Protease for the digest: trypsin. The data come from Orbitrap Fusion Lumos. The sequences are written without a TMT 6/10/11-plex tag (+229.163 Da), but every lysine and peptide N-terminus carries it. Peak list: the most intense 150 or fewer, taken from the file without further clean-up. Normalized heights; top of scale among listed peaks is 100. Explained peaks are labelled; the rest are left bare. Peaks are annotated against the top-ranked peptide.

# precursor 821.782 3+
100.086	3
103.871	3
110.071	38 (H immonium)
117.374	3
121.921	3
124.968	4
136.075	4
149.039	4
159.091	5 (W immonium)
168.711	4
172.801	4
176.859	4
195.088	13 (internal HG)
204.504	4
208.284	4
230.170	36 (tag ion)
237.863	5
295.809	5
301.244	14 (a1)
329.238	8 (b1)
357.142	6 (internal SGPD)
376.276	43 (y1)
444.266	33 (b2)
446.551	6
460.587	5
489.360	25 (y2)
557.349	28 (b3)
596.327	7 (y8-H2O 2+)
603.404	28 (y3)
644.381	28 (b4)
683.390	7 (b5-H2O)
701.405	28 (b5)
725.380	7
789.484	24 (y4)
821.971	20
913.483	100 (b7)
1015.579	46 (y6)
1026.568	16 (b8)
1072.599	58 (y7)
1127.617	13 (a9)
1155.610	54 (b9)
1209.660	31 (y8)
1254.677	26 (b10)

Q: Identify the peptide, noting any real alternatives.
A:
  VDISGPDIEVHGPEWNLK, 0.99